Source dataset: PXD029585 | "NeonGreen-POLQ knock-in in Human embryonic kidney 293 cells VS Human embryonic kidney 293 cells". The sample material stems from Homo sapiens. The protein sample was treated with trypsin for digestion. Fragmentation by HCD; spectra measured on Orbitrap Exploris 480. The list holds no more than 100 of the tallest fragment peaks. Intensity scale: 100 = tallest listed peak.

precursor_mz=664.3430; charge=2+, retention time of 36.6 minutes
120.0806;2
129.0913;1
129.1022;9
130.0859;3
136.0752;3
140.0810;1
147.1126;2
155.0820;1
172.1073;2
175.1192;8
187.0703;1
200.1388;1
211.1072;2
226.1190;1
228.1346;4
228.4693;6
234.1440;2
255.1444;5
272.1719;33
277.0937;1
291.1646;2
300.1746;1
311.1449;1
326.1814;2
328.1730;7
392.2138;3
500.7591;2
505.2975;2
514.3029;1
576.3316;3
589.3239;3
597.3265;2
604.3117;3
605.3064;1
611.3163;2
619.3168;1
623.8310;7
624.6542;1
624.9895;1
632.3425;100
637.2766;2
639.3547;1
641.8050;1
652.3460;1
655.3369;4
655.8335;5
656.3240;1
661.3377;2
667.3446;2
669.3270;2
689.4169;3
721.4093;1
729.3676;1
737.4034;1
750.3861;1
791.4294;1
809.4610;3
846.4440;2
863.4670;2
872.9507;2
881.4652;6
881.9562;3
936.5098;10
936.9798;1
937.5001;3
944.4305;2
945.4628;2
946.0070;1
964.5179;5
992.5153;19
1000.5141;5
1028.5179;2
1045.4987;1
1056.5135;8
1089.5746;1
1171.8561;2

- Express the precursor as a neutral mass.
  Neutral mass: 1326.671 Da; formula: (m/z − 1.00728) × 2.

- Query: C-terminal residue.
  Arginine, symbol R.

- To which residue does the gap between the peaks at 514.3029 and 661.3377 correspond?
  The separation is 147.0348, consistent with methionine (M) with oxidation at residue mass 147.0354.

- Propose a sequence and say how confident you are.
  NGRPLEM[Oxidation]IEPR - secure

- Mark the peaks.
  y1 175.1192; y2-NH3 255.1444; y2 272.1719; a3 300.1746; b3-NH3 311.1449; b3 328.1730; y8++ 500.7591; y4 514.3029; p-CH4SO++ 632.3425; p-H2O++ 655.3369; p-NH3++ 655.8335; y5 661.3377; b7-CH4SO 750.3861; y8-CH4SO 936.5098; b9-CH4SO 992.5153; y8 1000.5141; a9 1028.5179; b9 1056.5135; b10-CH4SO 1089.5746

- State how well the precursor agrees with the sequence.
  Computed m/z 664.3430, giving 0.0 ppm error.

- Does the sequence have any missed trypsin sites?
  Count: 0.

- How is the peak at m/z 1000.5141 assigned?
  The identity of the m/z 1000.5141 peak is y8: the last 8 residues (PLEMIEPR), charge 1+.

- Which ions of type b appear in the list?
  b3 and b9.